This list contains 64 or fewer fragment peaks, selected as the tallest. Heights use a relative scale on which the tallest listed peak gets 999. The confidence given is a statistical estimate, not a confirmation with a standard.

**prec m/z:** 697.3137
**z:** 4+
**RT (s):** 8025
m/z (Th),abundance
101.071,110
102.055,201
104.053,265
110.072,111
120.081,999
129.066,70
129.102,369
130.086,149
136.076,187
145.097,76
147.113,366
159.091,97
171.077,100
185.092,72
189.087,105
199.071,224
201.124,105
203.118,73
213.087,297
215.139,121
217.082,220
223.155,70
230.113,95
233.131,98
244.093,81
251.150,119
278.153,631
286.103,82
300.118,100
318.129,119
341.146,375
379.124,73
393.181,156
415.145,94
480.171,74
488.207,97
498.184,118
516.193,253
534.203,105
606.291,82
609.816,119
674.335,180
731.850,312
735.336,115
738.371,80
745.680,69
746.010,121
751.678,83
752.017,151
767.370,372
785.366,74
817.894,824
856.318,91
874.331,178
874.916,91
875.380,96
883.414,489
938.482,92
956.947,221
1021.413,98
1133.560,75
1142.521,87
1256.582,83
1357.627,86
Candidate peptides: {"ESSETPDQFMTADETRNLQNVDMK": "near certain, 99%"}
PTMs: none
Calculated mass: 2785.2171 Da
Error: +3.1 ppm
Bond coverage: 14 of 23
Organism: Homo sapiens
Neutral mass: 2785.226 Da
Order not fixed by the main ion series: E1-S2, S3-E4, P6-Q8, T15-Q19, N20-V21
Labelled peaks:
immonium F 120.081
y14++ 817.894
y2+ 278.153
y15++ 883.414
int PDQ 341.146
y13++ 767.370
y1-H2O+ 129.102
y1+ 147.113
y12++ 731.850
int PD 213.087
immonium M 104.053
b5-H2O+ 516.193
b2-H2O+ 199.071
y16++ 956.947
b2+ 217.082
a1+ 102.055
y11++ 674.335
y3+ 393.181
y19+++ isotope 752.017
y1-NH3+ 130.086
y10++ 609.816
int SET 318.129
immonium Q 101.071
a2+ 189.087
b5+ 534.203
int SET-H2O 300.118
b9+ 1021.413
b4-H2O+ 415.145
y19+++ 751.678
y5+ 606.291
b3-H2O+ 286.103
int DQ 244.093
y20+++ 785.366
int PD-CO 185.092

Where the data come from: Biological source: Homo sapiens. Sample conditions: material: colorectal tissue, microdissected cells (FFPE); clinical group: adenoma. Proteolysis was carried out with trypsin. MS2 fragmentation method: HCD.